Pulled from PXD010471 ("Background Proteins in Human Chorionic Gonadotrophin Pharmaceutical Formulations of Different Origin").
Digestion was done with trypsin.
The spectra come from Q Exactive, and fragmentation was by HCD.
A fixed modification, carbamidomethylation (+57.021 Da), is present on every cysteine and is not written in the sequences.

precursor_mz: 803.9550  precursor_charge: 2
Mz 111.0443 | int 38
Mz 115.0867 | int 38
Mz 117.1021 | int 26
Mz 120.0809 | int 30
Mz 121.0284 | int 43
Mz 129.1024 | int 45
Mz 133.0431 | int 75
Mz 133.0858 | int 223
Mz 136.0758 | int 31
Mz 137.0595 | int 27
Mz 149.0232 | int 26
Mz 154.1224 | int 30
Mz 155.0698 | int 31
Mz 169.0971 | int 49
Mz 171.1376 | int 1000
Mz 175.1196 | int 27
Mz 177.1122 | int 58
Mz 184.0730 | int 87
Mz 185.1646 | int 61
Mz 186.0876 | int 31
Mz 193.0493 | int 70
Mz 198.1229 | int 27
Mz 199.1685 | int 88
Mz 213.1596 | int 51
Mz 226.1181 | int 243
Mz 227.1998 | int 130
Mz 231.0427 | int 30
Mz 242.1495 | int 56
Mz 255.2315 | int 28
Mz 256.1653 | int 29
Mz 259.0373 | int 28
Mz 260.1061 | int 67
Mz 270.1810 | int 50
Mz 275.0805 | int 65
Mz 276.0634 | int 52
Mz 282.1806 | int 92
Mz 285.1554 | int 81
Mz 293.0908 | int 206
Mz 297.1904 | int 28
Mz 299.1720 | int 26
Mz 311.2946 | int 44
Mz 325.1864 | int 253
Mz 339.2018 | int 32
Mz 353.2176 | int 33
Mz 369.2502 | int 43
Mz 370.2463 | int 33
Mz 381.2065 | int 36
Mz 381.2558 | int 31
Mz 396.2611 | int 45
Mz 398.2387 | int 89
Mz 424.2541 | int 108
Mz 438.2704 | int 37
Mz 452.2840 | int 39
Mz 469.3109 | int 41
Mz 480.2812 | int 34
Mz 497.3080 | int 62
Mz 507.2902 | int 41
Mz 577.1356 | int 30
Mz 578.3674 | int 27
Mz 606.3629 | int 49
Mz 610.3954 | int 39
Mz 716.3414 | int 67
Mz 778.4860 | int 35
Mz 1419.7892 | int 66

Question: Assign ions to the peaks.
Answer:
133.0431 → imm. C(cam)
185.1646 → a2+
213.1596 → b2+
275.0805 → y2-H2O+
276.0634 → y2-NH3+
293.0908 → y2+
370.2463 → a4+
381.2065 → b4-NH3+
398.2387 → b4+
469.3109 → a5+
480.2812 → b5-NH3+
497.3080 → b5+
610.3954 → b6+
716.3414 → y6+
778.4860 → b8+

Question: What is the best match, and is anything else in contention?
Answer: VLQGVLPALPQVVCN
Chance of being right: 0.98

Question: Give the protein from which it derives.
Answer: Choriogonadotropin subunit beta variant 1 (CGB1, A6NKQ9), residues 94 to 108 (other genes whose proteins hold it: 3).